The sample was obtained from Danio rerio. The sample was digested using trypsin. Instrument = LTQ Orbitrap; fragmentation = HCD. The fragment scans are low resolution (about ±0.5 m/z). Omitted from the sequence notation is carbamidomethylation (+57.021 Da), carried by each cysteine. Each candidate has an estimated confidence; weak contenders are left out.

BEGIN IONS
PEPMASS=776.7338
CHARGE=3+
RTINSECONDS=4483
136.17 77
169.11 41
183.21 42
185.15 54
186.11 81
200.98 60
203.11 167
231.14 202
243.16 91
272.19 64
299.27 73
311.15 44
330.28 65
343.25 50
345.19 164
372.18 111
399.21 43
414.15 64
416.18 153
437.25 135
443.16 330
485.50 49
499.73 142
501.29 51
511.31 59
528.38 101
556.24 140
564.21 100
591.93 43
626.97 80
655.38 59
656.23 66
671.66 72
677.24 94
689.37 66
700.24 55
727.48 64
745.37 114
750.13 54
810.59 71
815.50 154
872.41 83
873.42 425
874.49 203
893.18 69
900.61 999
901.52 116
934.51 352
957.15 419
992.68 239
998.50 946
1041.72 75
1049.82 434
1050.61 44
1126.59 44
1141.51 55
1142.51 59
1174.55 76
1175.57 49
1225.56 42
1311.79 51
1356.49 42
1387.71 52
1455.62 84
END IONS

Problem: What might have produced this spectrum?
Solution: TENAIGLSRPDTTVPVLCQEK [0.99]

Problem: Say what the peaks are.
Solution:
  203.11 a2
  231.14 b2
  345.19 b3
  399.21 b4-NH3
  416.18 b4
  437.25 y7++
  501.29 a5
  564.21 y4
  677.24 y5
  700.24 y19+++
  815.50 y14++
  872.41 y15++
  873.42 y7
  874.49 y7 isotope
  900.61 y16++
  957.15 y17++
  992.68 y18++
  1049.82 y19++
  1174.55 y10
  1175.57 y10 isotope
  1356.49 b13
  1455.62 b14